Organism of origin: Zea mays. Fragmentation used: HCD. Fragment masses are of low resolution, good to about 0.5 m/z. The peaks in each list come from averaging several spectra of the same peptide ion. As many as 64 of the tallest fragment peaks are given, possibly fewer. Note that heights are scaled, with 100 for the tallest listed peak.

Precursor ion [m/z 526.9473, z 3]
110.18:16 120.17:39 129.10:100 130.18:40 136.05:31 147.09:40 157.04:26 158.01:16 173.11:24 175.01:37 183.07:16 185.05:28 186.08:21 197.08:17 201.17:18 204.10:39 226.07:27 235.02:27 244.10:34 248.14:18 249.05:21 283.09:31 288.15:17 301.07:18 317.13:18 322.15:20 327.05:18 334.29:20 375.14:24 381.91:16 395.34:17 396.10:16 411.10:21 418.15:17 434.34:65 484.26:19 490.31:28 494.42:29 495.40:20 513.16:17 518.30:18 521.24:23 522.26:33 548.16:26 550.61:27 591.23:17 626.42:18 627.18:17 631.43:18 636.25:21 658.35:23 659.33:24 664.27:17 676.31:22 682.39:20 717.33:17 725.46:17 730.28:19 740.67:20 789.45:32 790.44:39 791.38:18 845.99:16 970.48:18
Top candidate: KKDFEAAIQHYTK
Match probability: 99%
Other candidates: n/a
Modified residues: none; Calculated monoisotopic mass: 1577.8202 Da; Residues whose order the peaks leave open: K1-A7
Matched peaks:
110.18 → H immonium
120.17 → F immonium
129.10 → y1-H2O or b2++
136.05 → Y immonium
147.09 → y1
248.14 → y2
395.34 → y6++
411.10 → y3
521.24 → precursor-H2O+++
548.16 → y4
659.33 → y5-NH3
676.31 → y5
789.45 → y6
790.44 → b7
791.38 → b7 13C